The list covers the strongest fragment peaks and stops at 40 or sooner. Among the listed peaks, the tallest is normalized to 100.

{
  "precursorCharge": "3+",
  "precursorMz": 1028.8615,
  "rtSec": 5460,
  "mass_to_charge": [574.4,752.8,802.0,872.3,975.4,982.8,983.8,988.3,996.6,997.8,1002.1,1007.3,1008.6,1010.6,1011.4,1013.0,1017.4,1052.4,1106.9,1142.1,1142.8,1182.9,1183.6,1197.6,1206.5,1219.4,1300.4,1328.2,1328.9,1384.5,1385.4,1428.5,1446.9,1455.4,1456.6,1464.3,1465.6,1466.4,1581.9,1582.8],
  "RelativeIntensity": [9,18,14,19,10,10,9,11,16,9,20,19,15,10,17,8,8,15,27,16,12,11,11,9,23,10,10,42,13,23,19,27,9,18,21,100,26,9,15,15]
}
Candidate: (tmt)-SLGSVQAPSYGARPVSSAASVYAGAGGSGSR as its M+1 isotope - 30%
Fragment annotation:
mz,ion
574.4,b4
752.8,b13++
1008.6,b19++
1052.4,b20++
1106.9,y24++
1142.1,y25++
1183.6,b22++
1206.5,y26++
1384.5,y16 or y30++
1455.4,b30++

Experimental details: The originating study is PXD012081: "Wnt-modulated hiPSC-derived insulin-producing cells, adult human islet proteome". Derived from Homo sapiens. Cleavage enzyme: trypsin. Which instrument and fragmentation? Orbitrap Fusion and CID. Fragment m/z values are accurate only to about 0.5.